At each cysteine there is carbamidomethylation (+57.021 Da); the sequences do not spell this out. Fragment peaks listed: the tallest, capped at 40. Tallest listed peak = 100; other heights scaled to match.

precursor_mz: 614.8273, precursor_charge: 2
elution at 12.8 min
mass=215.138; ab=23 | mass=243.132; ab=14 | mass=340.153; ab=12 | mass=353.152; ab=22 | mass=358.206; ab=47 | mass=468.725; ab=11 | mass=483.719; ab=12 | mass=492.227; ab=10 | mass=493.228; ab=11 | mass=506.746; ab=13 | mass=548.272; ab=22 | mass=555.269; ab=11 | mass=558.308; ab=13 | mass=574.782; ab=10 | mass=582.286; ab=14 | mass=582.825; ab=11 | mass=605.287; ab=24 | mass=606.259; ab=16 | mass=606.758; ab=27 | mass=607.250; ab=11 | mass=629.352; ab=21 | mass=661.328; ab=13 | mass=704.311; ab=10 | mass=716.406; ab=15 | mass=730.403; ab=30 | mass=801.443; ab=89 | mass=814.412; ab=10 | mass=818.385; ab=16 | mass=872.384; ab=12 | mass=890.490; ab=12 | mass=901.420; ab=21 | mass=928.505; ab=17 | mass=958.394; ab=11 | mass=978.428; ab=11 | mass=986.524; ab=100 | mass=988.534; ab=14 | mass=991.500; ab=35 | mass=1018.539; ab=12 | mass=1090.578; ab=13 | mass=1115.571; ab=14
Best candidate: LEGQATAVTPNK
Confidence in the match: 99%
PTMs: none; Chemical formula: C52H89N15O19; Calculated monoisotopic mass: 1227.6459 Da; Bonds covered: 6 of 11; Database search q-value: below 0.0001; Protein: Oxysterol-binding protein-related protein 11 (OSBPL11, Q9BXB4); Protein positions: 19-30; Protein's organism: Homo sapiens
Annotated peaks: a2 (215.14), b2 (243.13), y3 (358.21), b6-H2O (582.29), y6 (629.35), y7 (730.40), y8 (801.44), y10 (986.52), y11 (1115.57)

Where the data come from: Sample: Homo sapiens. Conditions of this sample: material: esophagogastric junction tissue. Protein cleavage by trypsin. Data were collected on autoflex.